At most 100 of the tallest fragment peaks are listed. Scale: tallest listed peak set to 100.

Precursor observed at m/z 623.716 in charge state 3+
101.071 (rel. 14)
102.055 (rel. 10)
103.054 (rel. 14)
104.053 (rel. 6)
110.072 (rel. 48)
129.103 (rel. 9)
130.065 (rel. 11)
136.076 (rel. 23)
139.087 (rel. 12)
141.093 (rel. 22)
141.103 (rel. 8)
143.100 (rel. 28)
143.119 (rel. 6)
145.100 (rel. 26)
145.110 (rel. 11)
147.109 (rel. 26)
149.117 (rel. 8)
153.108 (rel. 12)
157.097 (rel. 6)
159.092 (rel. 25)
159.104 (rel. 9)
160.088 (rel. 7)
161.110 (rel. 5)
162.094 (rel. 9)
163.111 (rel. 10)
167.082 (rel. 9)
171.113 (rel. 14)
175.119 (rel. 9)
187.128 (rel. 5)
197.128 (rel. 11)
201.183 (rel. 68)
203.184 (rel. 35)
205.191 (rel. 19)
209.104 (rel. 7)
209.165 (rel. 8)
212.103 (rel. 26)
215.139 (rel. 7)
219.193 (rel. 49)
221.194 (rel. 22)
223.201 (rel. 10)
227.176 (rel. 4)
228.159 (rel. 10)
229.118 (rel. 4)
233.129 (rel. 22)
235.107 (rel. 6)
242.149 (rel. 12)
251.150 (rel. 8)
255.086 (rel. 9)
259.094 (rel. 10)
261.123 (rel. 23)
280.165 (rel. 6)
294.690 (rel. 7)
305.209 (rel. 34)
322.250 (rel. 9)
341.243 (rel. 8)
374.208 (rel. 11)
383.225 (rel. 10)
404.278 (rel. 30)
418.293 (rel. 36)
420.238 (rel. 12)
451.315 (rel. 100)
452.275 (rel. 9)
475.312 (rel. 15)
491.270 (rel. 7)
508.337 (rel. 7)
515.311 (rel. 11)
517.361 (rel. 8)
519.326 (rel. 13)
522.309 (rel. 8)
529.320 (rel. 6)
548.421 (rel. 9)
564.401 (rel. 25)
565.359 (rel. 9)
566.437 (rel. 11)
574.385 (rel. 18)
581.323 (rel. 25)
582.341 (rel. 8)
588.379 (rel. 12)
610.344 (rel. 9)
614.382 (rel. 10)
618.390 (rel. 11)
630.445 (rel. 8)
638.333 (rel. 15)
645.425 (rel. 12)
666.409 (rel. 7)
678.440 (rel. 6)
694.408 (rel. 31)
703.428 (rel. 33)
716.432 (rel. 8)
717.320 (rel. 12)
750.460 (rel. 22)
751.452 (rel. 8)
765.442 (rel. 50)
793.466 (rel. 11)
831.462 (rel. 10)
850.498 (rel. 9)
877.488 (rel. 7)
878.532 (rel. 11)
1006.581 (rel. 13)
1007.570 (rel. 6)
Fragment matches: 451.315 y1 +K(+304.21), 564.401 y2 +L, 750.460 y4 +GE, 588.379 y8(2+), 452.275 b1 +(+304.21)-F, 581.323 b2 +E, 694.408 b3 +L, 765.442 b4 +A, 878.532 b5 +L, 1006.581 b6 +Q, 666.409 a3, 101.071 imm. Q, 102.055 imm. E, 305.209 tag ion
Rank 1: (+304.21)-FELALQLGELK(+304.21)
Estimated confidence: 0.99
PTMs: an iTRAQ 8-plex tag on the N-terminus and an iTRAQ 8-plex tag on K11
Elemental formula: C73[13C]14H145N19[15N]2O23
Monoisotopic mass: 1868.1233 Da
Intensity explained: 23%
Bonds covered: 9 of 10
Observed mass: 1868.126 Da

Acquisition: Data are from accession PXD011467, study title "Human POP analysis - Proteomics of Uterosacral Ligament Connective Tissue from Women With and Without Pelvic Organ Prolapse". Biological source: Homo sapiens. Sample details: material: uterosacral ligament connective tissue. Proteins were subjected to digestion with trypsin. MS instrument: Q Exactive.